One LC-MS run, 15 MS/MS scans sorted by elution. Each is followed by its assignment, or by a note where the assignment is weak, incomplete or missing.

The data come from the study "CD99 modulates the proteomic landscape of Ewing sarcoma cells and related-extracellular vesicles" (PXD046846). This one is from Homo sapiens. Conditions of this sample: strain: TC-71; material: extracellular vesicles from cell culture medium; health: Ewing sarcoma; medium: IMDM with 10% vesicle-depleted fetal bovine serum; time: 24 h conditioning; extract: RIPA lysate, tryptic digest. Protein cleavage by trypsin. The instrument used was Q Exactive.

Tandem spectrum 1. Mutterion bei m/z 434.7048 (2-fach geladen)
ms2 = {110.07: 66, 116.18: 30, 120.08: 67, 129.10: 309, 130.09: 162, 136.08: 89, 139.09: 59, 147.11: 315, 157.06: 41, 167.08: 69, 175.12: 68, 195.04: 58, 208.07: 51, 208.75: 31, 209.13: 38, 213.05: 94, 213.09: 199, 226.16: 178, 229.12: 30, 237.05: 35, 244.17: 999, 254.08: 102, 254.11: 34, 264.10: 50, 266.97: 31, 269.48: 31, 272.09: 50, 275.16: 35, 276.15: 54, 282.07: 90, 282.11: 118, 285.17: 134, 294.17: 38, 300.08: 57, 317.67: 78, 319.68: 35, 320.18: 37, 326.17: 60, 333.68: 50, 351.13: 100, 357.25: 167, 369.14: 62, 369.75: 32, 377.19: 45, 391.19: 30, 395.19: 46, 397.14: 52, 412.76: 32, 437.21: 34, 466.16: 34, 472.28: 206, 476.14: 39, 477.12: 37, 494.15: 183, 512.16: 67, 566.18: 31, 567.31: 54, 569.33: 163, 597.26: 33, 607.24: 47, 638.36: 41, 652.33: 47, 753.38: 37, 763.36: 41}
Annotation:
147.11: y1+
244.17: y2+
357.25: y3+
472.28: y4+
569.33: y5+
285.17: y5++
638.36: y6+
319.68: y6++
753.38: y7+
377.19: y7++
300.08: b3+
397.14: b4+
512.16: b5+
129.10: y1-H2O+
130.09: y1-NH3+
226.16: y2-H2O+
213.05: b2-H2O+
282.07: b3-H2O+
494.15: b5-H2O+
607.24: b6-H2O+
272.09: a3+
369.14: a4+
139.09: internal S(-h2o)P-CO
167.08: internal S(-h2o)P
213.09: internal PD
229.12: internal DL
264.10: internal DS(-h2o)P-H2O
282.11: internal DS(-h2o)P
326.17: internal PDL
395.19: internal S(-h2o)PDL
Suggested sequence: DDS(-h2o)PDLPK
Match probability: 50%
Other possibilities: DD(-h2o)SPDLPK - 30%; D(-h2o)DSPDLPK - 10%

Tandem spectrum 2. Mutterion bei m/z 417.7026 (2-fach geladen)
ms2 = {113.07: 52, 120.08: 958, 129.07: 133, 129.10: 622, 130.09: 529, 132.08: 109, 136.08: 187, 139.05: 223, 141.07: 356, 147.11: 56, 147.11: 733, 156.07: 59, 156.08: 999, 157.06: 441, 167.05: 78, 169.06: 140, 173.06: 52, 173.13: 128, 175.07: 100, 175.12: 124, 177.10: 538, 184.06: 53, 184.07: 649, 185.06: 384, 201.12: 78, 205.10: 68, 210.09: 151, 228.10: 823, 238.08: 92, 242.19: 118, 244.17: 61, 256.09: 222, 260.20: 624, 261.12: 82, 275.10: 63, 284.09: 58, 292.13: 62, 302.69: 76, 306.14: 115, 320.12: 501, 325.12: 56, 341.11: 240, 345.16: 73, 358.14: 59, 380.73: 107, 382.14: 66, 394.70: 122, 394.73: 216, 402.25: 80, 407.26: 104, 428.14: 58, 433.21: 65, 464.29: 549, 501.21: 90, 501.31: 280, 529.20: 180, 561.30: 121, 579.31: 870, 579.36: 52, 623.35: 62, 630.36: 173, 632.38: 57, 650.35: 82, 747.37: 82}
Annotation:
147.11: y1+
260.20: y2+
407.26: y3+
464.29: y4+
579.31: y5+
650.35: y6+
185.06: b2+
256.09: b3+
428.14: b5+
129.10: y1-H2O+
130.09: y1-NH3+
242.19: y2-H2O+
561.30: y5-H2O+
167.05: b2-H2O+
238.08: b3-H2O+
157.06: a2+
228.10: a3+
113.07: internal S(-h2o)A-CO
141.07: internal S(-h2o)A
173.06: internal DG
177.10: internal GF-CO
205.10: internal GF
320.12: internal DGF
433.21: internal DGFL
120.08: Imm-F
Suggested sequence: DS(-h2o)ADGFLK
Match probability: 60%
Other possibilities: D(-h2o)SADGFLK - 30%

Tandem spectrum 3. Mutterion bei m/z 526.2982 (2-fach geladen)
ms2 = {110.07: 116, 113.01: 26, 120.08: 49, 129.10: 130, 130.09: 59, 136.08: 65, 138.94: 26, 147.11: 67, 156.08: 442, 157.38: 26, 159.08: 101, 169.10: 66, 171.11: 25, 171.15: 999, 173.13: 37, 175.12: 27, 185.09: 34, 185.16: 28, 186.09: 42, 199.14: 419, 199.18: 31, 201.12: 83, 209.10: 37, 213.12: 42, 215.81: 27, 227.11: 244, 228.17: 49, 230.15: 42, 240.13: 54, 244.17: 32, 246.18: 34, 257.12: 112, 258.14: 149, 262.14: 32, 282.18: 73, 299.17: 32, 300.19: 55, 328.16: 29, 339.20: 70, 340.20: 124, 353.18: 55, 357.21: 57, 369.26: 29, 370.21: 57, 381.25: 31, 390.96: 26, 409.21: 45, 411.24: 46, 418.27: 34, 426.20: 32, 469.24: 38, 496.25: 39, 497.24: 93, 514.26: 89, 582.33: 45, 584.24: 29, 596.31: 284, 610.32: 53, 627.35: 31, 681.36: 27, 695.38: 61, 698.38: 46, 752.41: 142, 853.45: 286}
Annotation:
156.08: y1+
227.11: y2+
340.20: y3+
411.24: y4+
596.31: y6+
695.38: y7+
752.41: y8+
853.45: y9+
199.14: b2+
300.19: b3+
357.21: b4+
209.10: y2-H2O+
282.18: b3-H2O+
339.20: b4-H2O+
171.15: a2+
159.08: internal TG
171.11: internal VA
173.13: internal VT-CO
186.09: internal AN
201.12: internal VT
240.13: internal VTG-H2O
257.12: internal ANA
258.14: internal VTG
299.17: internal NAL
370.21: internal ANAL
110.07: Imm-H
Suggested sequence: VVTGVANALAH
Match probability: 99%

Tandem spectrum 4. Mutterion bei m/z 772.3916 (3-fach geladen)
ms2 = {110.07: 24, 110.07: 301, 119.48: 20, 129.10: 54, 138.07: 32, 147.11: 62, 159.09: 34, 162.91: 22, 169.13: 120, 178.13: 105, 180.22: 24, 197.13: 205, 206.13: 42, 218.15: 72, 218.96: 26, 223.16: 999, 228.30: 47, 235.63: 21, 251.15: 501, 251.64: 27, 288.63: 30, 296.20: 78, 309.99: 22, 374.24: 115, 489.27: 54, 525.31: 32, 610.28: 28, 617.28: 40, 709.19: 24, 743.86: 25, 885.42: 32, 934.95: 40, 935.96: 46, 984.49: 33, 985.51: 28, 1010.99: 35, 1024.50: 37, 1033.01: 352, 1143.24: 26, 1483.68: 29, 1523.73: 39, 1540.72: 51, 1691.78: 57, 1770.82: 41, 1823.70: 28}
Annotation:
147.11: y1+
218.15: y2+
374.24: y4+
489.27: y5+
1540.72: y15+
885.42: y17++
934.95: y18++
984.49: y19++
1033.01: y20++
251.15: b2+
129.10: y1-H2O+
1024.50: y20-NH3++
223.16: a2+
169.13: internal PV-CO
197.13: internal PV
296.20: internal PVV
525.31: internal PVVTQ
110.07: Imm-H
Suggested sequence: HIPVVTQGSNVQSLTQDDGVAK plus a sodium ion in place of a proton (+21.982 Da), site not determined
Match probability: 40%

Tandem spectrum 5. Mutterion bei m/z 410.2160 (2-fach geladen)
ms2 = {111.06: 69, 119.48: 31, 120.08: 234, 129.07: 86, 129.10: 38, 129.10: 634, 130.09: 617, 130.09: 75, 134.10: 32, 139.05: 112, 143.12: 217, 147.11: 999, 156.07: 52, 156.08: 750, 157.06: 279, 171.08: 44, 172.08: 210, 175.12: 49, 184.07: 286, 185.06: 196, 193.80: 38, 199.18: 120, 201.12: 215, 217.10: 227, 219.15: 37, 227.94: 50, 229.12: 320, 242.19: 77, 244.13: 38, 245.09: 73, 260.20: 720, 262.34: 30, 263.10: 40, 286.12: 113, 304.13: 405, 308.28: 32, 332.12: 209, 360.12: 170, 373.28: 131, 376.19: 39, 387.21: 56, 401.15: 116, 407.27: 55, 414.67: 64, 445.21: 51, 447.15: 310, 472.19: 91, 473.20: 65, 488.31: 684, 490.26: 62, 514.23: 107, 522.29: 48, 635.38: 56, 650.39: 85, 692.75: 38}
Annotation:
147.11: y1+
260.20: y2+
373.28: y3+
488.31: y4+
635.38: y5+
185.06: b2+
332.12: b3+
447.15: b4+
129.10: y1-H2O+
130.09: y1-NH3+
242.19: y2-H2O+
157.06: a2+
304.13: a3+
201.12: internal DI-CO
217.10: internal S(-h2o)F
229.12: internal DI
263.10: internal FD
376.19: internal FDI
445.21: internal S(-h2o)FDI
120.08: Imm-F
Suggested sequence: DS(-h2o)FDIIK
Match probability: 60%
Other possibilities: D(-h2o)SFDIIK - 30%

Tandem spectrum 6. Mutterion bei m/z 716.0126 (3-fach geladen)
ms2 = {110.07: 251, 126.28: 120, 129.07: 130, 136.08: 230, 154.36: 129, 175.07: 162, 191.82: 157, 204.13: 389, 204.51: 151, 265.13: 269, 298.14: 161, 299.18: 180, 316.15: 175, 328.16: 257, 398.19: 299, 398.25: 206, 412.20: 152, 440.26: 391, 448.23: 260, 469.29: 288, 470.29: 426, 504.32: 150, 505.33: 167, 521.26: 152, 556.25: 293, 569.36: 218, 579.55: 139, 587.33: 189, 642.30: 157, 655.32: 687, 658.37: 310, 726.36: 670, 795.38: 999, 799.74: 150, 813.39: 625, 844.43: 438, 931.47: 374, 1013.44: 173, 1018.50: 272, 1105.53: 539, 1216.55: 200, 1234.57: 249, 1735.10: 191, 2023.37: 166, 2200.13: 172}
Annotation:
204.13: y2+
440.26: y4+
587.33: y5+
658.37: y6+
844.43: y8+
931.47: y9+
1018.50: y10+
1105.53: y11+
1234.57: y12+
265.13: b2+
412.20: b3+
556.25: b5+
655.32: b6+
328.16: b6++
726.36: b7+
813.39: b8+
521.26: b10++
1216.55: y12-H2O+
795.38: b8-H2O+
398.19: b8-H2O++
175.07: internal SS
298.14: internal SVE-H2O
316.15: internal SVE
110.07: Imm-H
Suggested sequence: (+26)-HTFSGVASVESSSGEAFHVGK
Match probability: 85%

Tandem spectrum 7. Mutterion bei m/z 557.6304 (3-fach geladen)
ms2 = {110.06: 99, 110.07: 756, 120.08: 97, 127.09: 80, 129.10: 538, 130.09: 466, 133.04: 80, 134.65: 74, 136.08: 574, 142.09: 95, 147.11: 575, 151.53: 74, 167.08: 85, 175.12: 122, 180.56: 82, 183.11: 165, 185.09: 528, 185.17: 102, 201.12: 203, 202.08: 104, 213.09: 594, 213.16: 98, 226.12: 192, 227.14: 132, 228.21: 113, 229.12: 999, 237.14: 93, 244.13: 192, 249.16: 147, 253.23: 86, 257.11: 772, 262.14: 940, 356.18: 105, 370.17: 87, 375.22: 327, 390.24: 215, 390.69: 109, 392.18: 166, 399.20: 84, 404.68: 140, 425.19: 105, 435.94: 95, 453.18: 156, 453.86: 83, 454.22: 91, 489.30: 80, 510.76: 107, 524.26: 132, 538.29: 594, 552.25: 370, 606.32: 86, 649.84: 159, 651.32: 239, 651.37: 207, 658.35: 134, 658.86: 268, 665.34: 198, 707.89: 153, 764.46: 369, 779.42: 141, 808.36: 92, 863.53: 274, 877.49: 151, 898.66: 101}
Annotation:
147.11: y1+
262.14: y2+
375.22: y3+
538.29: y4+
651.37: y5+
764.46: y6+
863.53: y7+
658.35: y11++
707.89: y12++
257.11: b2+
356.18: b3+
808.36: b7+
404.68: b7++
454.22: b8++
510.76: b9++
129.10: y1-H2O+
130.09: y1-NH3+
244.13: y2-H2O+
606.32: y10-NH3++
649.84: y11-NH3++
229.12: a2+
185.17: internal VL-CO
202.08: internal SN
213.16: internal VL
237.14: internal HV
390.24: internal LIY
392.18: internal YLD
453.18: internal SNNH
489.30: internal VLIY
110.07: Imm-H
136.08: Imm-Y
Suggested sequence: (+26)-TEVSNNHVLIYLDK
Match probability: 80%

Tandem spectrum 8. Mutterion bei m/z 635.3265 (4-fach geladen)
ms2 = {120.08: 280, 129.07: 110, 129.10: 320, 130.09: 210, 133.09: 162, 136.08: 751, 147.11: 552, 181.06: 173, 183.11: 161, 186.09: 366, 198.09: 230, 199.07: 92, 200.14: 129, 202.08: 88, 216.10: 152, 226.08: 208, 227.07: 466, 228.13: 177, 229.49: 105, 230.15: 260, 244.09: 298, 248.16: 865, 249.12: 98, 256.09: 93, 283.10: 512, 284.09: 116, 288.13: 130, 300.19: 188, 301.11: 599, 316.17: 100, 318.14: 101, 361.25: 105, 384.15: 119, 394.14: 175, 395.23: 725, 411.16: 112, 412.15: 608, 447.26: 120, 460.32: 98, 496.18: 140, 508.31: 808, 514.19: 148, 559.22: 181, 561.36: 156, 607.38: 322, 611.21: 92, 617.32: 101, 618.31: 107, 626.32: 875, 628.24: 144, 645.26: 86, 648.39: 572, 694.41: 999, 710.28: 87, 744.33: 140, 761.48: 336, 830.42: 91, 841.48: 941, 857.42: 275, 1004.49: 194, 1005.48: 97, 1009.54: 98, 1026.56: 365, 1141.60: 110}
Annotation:
147.11: y1+
361.25: y3+
460.32: y4+
561.36: y5+
648.39: y6+
761.48: y7+
228.13: b2+
129.10: y1-H2O+
130.09: y1-NH3+
200.14: a2+
136.08: Imm-Y
Suggested sequence: QVLSNENTQLNSNNGYLSTVTIK selected as M+1
Match probability: 75%
Other possibilities: QVLSNENTQLNSNN(deam)GYLSTVTIK - 5%

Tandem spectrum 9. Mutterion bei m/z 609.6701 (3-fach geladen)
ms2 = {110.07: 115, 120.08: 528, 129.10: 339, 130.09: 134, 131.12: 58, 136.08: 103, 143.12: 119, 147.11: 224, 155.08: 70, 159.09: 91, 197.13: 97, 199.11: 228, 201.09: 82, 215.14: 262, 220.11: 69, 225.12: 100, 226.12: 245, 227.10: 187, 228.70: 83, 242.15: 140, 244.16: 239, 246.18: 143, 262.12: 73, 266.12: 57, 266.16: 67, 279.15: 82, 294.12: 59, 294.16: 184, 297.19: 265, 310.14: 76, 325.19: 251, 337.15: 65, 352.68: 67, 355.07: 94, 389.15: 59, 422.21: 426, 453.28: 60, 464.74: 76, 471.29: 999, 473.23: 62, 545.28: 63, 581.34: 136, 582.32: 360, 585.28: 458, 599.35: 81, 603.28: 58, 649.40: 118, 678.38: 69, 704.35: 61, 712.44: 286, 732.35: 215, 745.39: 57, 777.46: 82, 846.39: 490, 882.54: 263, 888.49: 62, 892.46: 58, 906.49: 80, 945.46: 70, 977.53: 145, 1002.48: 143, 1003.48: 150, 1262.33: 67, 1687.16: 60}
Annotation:
147.11: y1+
246.18: y2+
471.29: y5+
599.35: y6+
712.44: y7+
882.54: y9+
294.16: b2+
422.21: b3+
585.28: b4+
732.35: b5+
846.39: b6+
945.46: b7+
473.23: b7++
1002.48: b8+
130.09: y1-NH3+
582.32: y6-NH3+
129.10: a1+
266.16: a2+
704.35: a5+
155.08: internal PG
226.12: internal QP
242.15: internal IQ
262.12: internal FN
266.12: internal HQ
325.19: internal PGAV
110.07: Imm-H
120.08: Imm-F
136.08: Imm-Y
1003.48: b8+ 13C
Suggested sequence: (cam)-VHQYFNVGLIQPGAVK
Match probability: 60%
Other possibilities: VH(cam)QYFNVGLIQPGAVK - 15%

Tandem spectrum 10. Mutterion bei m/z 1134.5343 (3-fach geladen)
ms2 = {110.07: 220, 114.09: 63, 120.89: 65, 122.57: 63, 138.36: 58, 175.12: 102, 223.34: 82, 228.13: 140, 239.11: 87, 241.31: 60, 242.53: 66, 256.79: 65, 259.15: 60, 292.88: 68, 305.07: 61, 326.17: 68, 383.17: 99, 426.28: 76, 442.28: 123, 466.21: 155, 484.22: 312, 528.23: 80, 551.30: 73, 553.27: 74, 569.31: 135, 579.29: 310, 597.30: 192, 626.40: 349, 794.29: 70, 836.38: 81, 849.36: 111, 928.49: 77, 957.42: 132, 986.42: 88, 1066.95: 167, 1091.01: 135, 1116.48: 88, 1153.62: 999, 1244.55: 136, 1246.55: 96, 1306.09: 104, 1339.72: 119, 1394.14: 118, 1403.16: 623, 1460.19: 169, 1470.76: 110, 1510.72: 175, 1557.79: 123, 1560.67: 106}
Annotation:
175.12: y1+
442.28: y4+
626.40: y6+
1153.62: y11+
1339.72: y13+
1470.76: y14+
1557.79: y15+
1403.16: y26++
383.17: b4+
484.22: b5+
597.30: b6+
1244.55: b12+
1560.67: b15+
849.36: b16++
1394.14: y26-H2O++
466.21: b5-H2O+
579.29: b6-H2O+
957.42: b18-H2O++
1066.95: b20-NH3++
1116.48: b21-NH3++
569.31: a6+
239.11: internal TH
326.17: internal PVE
528.23: internal PVESD
110.07: Imm-H
Suggested sequence: SGTHTLPVEQGDMQGHFSMSVPVESDIAPVAR plus a sodium ion in place of a proton (+21.982 Da), site not determined
Match probability: 40%

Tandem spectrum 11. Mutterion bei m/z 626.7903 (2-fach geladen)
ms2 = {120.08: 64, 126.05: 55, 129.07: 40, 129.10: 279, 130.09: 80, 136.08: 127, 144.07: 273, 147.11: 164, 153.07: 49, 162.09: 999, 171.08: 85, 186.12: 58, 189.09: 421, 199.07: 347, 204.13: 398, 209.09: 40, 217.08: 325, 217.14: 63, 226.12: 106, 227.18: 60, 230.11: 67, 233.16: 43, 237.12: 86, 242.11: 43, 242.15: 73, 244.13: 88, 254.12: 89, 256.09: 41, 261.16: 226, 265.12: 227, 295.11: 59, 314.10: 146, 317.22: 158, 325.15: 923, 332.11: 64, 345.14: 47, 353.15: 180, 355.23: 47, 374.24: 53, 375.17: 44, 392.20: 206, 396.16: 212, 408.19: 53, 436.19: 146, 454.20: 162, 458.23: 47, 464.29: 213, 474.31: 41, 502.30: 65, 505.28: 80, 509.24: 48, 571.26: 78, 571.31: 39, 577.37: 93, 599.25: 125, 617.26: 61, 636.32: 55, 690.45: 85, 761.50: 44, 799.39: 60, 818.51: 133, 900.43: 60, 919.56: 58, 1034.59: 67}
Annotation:
147.11: y1+
261.16: y2+
392.20: y3+
505.28: y4+
636.32: y5+
799.39: y6+
900.43: y7+
353.15: b2+
454.20: b3+
617.26: b4+
129.10: y1-H2O+
130.09: y1-NH3+
244.13: y2-NH3+
375.17: y3-NH3+
436.19: b3-H2O+
599.25: b4-H2O+
162.09: a1+
325.15: a2+
237.12: internal YT-CO
265.12: internal YT
295.11: internal YM
396.16: internal TYM
408.19: internal YMI
509.24: internal TYMI
136.08: Imm-Y
Suggested sequence: (+26)-YYTYMIMNK
Match probability: 90%

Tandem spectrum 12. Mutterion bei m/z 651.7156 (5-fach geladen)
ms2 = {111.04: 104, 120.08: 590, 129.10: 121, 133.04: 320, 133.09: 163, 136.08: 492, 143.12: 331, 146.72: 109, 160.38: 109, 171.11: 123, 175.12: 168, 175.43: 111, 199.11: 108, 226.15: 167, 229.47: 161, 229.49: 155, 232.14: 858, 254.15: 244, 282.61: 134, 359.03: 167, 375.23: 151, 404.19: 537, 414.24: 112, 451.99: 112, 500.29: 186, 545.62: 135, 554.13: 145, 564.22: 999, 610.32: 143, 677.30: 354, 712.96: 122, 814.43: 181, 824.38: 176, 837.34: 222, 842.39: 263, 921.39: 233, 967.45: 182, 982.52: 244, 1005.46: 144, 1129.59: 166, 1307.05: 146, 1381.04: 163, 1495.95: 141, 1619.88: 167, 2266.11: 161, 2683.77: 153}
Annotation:
175.12: y1+
232.14: y2+
404.19: y4+
564.22: y5+
282.61: y5++
677.30: y6+
837.34: y7+
921.39: y15++
414.24: b4+
814.43: b8+
982.52: b10+
1129.59: b11+
143.12: internal AV-CO
171.11: internal AV
500.29: internal PAFLA
120.08: Imm-F
133.04: Imm-C(cam)
136.08: Imm-Y
Suggested sequence: VSVQLEASPAFLAVPEKEQETYC(cam)IC(cam)GN(deam)GR selected as M+1
Match probability: 55%

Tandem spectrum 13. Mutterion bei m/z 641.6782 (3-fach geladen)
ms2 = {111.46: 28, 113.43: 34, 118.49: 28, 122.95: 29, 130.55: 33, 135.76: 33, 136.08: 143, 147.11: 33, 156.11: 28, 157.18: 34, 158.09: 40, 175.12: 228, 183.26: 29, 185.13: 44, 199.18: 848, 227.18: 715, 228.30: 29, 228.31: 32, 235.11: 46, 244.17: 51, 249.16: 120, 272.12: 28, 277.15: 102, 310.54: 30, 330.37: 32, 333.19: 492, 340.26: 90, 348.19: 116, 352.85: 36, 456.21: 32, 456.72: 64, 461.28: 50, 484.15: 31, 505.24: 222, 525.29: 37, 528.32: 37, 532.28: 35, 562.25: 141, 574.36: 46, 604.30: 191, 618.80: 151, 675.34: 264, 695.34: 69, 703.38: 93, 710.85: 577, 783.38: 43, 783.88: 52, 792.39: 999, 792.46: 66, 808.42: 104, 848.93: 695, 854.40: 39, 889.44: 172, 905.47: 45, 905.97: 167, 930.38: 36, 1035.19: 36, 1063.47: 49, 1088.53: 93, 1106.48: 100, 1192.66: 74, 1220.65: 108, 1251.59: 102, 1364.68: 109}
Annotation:
175.12: y1+
333.19: y3+
505.24: y5+
604.30: y6+
703.38: y7+
854.40: y8+
456.21: y9++
562.25: y11++
618.80: y12++
675.34: y13++
710.85: y14++
792.39: y15++
848.93: y16++
905.47: y17++
227.18: b2+
340.26: b3+
574.36: b5+
1220.65: b11+
158.09: y1-NH3+
1106.48: y11-NH3+
783.38: y15-H2O++
199.18: a2+
1192.66: a11+
185.13: internal AI
235.11: internal YA
249.16: internal IY-CO
272.12: internal VGD
277.15: internal IY
348.19: internal IYA
461.28: internal LIYA
136.08: Imm-Y
783.88: y15-H2O++ 13C
Suggested sequence: LLIYAILPDGEVVGDSAR with a sodium ion in place of a proton (+21.982 Da) (unlocalised)
Match probability: 90%

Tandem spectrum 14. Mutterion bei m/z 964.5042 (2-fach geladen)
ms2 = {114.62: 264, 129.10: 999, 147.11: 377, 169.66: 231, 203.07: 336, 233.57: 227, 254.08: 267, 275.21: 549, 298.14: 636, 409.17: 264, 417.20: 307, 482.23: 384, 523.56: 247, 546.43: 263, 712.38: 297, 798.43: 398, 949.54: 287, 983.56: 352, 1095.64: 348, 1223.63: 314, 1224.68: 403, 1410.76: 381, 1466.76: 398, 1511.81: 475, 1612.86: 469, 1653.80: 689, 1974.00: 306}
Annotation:
147.11: y1+
275.21: y2+
798.43: y7+
1095.64: y10+
1224.68: y11+
1410.76: y12+
1511.81: y13+
1612.86: y14+
203.07: b2+
417.20: b4+
1653.80: b15+
129.10: y1-H2O+
482.23: y4-NH3+
298.14: b3-H2O+
Suggested sequence: DSITTWEILAVSLSDKK and a sodium ion in place of a proton (+21.982 Da), position not fixed by the fragments
Match probability: 90%

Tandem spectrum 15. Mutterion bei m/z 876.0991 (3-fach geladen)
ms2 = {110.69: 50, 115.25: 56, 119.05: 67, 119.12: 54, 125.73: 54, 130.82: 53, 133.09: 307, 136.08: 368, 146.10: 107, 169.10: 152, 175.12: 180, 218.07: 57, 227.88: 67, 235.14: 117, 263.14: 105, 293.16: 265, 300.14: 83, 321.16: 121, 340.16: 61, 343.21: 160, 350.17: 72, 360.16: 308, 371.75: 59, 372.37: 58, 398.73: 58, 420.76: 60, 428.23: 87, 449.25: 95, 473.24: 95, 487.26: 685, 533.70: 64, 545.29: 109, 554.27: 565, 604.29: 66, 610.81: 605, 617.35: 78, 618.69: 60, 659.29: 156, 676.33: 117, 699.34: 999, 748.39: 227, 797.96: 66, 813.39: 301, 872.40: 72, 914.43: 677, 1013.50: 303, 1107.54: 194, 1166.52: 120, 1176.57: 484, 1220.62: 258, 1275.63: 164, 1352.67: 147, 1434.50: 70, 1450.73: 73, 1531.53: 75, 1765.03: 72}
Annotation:
175.12: y1+
343.21: y3+
487.26: y5+
699.34: y7+
350.17: y7++
813.39: y8+
914.43: y9+
1013.50: y10+
1176.57: y11+
1275.63: y12+
321.16: b2+
449.25: b3+
617.35: b5+
748.39: b6+
1107.54: b9+
554.27: b9++
1220.62: b10+
610.81: b10++
676.33: b11++
1450.73: b12+
146.10: a1+
293.16: a2+
169.10: internal PA
235.14: internal VY-CO
263.14: internal VY
300.14: internal PAM
360.16: internal PFD
428.23: internal KPAM
473.24: internal PFDL
659.29: internal PAMPFD
136.08: Imm-Y
Suggested sequence: (+26)-FFKPAMPFDLMVYVTNPDGSPAR
Match probability: 70%